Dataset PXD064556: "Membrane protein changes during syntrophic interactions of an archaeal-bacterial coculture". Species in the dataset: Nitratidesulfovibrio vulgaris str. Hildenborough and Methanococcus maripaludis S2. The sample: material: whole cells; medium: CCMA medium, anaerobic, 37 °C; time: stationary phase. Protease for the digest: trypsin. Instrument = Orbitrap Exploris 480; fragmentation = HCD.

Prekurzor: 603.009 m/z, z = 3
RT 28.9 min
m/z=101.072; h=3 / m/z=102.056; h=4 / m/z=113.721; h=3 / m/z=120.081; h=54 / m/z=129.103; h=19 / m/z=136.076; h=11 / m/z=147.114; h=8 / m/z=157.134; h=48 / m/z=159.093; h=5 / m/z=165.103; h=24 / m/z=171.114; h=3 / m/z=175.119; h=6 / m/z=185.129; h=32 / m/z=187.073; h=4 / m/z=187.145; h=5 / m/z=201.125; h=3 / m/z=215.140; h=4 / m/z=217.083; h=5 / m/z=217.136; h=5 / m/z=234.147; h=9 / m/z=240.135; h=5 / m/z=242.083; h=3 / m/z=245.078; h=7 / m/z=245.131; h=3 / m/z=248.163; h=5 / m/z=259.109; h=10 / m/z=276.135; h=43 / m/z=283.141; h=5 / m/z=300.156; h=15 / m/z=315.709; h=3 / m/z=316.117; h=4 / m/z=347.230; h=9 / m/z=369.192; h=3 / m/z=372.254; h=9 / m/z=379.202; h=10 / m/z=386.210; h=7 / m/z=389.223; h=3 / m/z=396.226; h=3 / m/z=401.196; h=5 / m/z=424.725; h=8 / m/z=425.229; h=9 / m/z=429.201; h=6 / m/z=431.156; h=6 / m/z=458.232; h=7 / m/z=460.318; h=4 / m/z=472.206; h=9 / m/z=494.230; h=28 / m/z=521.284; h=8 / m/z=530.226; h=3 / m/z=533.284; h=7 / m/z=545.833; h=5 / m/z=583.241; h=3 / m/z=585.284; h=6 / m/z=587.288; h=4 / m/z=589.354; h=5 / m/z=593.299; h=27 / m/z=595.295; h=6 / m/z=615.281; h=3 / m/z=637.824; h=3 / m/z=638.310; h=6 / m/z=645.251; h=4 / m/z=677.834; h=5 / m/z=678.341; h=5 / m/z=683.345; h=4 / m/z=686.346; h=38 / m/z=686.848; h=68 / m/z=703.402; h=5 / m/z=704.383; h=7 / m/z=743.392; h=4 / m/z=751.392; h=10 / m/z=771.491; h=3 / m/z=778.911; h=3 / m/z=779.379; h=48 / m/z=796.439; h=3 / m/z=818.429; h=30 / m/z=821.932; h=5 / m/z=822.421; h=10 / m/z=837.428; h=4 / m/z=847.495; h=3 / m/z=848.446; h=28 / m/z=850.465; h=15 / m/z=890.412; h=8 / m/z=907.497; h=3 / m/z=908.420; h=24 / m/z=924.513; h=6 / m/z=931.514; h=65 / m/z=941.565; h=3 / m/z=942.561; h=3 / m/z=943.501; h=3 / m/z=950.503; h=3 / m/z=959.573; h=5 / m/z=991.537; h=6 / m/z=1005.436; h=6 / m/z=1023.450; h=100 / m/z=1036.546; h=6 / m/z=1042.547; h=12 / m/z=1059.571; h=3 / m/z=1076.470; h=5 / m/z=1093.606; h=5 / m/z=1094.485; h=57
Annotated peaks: y1 at 175.119; y3 at 386.210; y4 at 533.284; y6 at 751.392; y7 at 848.446; y7++ at 424.725; b6 at 771.491; b8 at 959.573; y3-NH3 at 369.192; y5-NH3 at 587.288; y12-H2O++ at 704.383; b8-H2O at 941.565; F immonium at 120.081; Y immonium at 136.076; b8-H2O M+1 at 942.561
Putative peptide: RKPLYLSTPFAFPNR
Reliability: 90%
Could also be: none in contention
Modified residues: none
Elemental formula: C86H131N23O20
Calculated monoisotopic mass: 1805.9941 Da
Looks chimeric with: FQINDEILSK (2+, m/z 603.82): y1 at 147.114; y2 at 234.147; b2 at 276.135; y3 at 347.230; y4 at 460.318; y5 at 589.354; y7 at 818.429; y8 at 931.514; y9 at 1059.571